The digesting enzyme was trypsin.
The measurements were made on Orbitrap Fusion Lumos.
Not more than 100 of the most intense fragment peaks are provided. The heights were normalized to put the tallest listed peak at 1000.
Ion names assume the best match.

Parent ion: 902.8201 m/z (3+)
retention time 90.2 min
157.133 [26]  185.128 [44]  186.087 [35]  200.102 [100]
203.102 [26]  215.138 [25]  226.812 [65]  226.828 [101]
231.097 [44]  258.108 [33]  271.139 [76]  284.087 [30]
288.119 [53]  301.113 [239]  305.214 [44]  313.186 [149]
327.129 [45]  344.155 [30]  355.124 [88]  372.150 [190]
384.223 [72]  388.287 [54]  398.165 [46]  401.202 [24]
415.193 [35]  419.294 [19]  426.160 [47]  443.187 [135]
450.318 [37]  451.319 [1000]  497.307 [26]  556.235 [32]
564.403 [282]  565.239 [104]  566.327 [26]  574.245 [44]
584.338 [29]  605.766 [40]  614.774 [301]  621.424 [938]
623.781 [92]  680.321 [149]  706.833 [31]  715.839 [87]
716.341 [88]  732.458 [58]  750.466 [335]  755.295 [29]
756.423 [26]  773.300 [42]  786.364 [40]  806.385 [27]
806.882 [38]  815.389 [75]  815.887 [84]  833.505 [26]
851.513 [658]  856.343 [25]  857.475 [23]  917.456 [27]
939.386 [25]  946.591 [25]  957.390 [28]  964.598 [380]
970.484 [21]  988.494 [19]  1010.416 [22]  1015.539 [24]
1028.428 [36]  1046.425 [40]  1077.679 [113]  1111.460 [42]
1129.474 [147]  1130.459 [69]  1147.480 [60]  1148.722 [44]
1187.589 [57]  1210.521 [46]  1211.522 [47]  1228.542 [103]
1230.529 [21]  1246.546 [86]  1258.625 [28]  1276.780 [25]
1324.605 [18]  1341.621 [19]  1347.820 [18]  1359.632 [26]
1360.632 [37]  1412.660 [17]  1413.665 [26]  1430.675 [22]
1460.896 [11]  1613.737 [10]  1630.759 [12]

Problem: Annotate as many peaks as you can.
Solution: internal LA-CO at 157.133; internal LA at 185.128; b2 at 186.087; internal AQ at 200.102; internal TT at 203.102; internal IT at 215.138; internal TE at 231.097; internal DAA at 258.108; internal AQA at 271.139; b3-NH3 at 284.087; internal TEG at 288.119; b3 at 301.113; cleaved tag at 305.214; internal LAQ at 313.186; a4 at 344.155; b4-NH3 at 355.124; b4 at 372.150; internal LAQA at 384.223; internal ITEG at 401.202; a5 at 415.193; b5-NH3 at 426.160; b5 at 443.187; y1 at 451.319; y2 at 564.403; y3 at 621.424; y4-H2O at 732.458; y4 at 750.466; b9-H2O at 755.295; b9 at 773.300; y5-H2O at 833.505; y5 at 851.513; b10-H2O at 856.343; y6-H2O at 946.591; b11-H2O at 957.390; y6 at 964.598; b12-H2O at 1028.428; y7 at 1077.679; b13-H2O at 1129.474; b13-NH3 at 1130.459; b13 at 1147.480; y8 at 1148.722; b14-H2O at 1228.542; b14 at 1246.546; y9 at 1276.780; b15-H2O at 1341.621; y10 at 1347.820; b15 at 1359.632; b15 iso1 at 1360.632; b16-H2O at 1412.660; b16-H2O iso1 at 1413.665; b16 at 1430.675; y11 at 1460.896

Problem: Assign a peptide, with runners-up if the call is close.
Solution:
1) ANDAAGDGTTTATVLAQAIITEGLK(tmtpro)	almost certain

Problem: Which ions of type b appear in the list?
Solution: b2, b3, b4, b5, b9, b13, b14, b15 and b16.

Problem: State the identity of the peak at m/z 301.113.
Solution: m/z 301.113 is identified as b3, representing the first 3 residues (AND), charge 1+.